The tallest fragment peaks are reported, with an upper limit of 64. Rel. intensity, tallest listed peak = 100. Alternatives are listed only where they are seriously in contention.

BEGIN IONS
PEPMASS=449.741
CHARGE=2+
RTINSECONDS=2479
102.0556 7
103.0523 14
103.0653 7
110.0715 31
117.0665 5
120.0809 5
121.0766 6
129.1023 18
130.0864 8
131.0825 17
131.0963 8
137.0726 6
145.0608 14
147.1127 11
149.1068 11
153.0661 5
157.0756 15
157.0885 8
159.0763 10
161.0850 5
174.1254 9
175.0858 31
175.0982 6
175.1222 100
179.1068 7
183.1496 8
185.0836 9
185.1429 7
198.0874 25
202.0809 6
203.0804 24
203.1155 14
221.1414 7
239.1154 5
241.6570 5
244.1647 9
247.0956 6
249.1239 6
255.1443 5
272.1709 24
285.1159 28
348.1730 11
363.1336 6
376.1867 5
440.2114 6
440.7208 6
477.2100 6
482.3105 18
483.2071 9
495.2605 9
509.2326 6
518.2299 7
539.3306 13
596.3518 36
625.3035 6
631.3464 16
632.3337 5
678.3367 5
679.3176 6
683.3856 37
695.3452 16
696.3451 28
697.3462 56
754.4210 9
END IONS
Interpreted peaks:
y7 683.39
y6 596.35
b4-H2O 285.12
b3-H2O 198.09
y2 272.17
y4 482.31
b2 145.06
y5 539.33
y8 754.42
int SGG 202.08
y2-NH3 255.14
a2 117.07
First choice: GSASGGPIPR (prob. 99%)
Mods: none
Formula: C37H63N13O13
Matched intensity: 25%
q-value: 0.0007
Source protein: Protein transport protein Sec61 subunit beta (LOC112296050, A0A2K1IXG3)
Protein positions: 18-27
Observed mass: 897.467 Da
Order taken from the database: G1-S2, P7-I8, P9-R10

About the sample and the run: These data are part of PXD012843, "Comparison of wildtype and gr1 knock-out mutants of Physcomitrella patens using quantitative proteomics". The sample analysed here came from Physcomitrium patens. 15N metabolic labelling of protonema, mill homogenisation, SDS extraction, FASP tryptic digestion; nanoLC C18 50 cm gradient on Q Exactive Plus, positive mode, top-12 HCD data-dependent acquisition. Conditions of this sample: material: protonema; treatment: high light; time: 1 h; mixed genotypes: wild type background (plastid roGFP2 sensor line) and gr1 knockout. The peptides result from digestion with trypsin. Ion dissociation was performed by HCD.